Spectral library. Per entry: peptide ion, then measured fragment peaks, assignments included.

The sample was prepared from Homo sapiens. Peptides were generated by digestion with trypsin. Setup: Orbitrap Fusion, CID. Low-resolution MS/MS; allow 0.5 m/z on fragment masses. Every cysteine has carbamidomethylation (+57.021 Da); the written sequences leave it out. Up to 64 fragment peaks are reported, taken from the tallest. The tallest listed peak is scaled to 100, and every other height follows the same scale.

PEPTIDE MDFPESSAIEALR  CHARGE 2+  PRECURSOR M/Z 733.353
183.07/4
247.18/18 "b2"
247.98/4
342.40/4
366.10/4
439.24/4
465.65/4
488.22/7
489.42/4
503.29/4
504.54/4
512.83/6
536.95/38 "y10^2"
537.89/25
545.25/5
569.64/5
570.99/4
575.15/4
585.74/5
587.52/12
601.33/4
602.30/4
603.61/11
610.54/23 "y11^2"
611.41/11
616.76/5
626.47/100
627.40/41
635.27/9
636.45/13
646.63/5
649.19/4
654.19/4
655.90/4
660.07/4
668.04/4 "y12^2"
670.37/5
672.49/7 "y6"
711.53/6
716.31/8
717.03/6
759.39/8
764.51/4
819.25/4
846.50/16 "y8"
847.54/11 "y8 M+1"
880.90/9
909.61/7
910.61/6
943.62/4
945.92/4
947.47/9
975.67/7 "y9"
1057.52/4
1072.60/35 "y10"
1073.64/22 "y10 M+1"
1074.58/13
1075.73/7
1135.54/7
1154.61/5
1156.73/4
1219.80/4 "y11"
1234.53/4
1251.64/5
Reliability: 99%